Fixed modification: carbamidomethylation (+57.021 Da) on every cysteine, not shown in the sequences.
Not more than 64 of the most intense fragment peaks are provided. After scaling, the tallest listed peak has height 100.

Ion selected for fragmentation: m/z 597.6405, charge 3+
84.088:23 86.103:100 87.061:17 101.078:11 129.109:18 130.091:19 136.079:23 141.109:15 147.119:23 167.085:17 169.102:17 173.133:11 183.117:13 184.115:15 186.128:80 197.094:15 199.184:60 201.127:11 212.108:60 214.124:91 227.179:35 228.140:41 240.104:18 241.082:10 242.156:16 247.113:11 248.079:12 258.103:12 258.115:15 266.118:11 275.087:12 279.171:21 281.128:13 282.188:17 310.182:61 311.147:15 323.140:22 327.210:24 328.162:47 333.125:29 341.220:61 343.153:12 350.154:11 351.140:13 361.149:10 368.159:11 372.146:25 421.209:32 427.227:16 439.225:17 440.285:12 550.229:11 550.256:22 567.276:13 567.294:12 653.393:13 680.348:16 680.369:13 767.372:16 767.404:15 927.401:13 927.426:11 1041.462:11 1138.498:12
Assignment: LLNVNVPNCSLQEYK
Reliability: 0.99
Not ruled out: nothing close
Precursor error: -2.0 ppm
Share of listed intensity explained: 32%
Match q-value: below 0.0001
Protein: 5'-nucleotidase SurE (surE, Q9ZKS0)
Position in protein: 169-183
Peak identities:
y1-NH3 130.091
a2 199.184
b2 227.179
y2 310.182
int. NVN 328.162
b3 341.220
y3-H2O 421.209
int. NVNV 427.227
y3 439.225
b4 440.285
y4-NH3 550.256
y4 567.276
b6 653.393
y5 680.369
y6 767.404
y7 927.426
y8 1041.462
y9 1138.498

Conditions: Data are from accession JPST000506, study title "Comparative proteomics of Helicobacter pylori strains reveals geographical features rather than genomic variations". Conditions of this sample: organism: Helicobacter pylori. Peptides were generated by digestion with trypsin.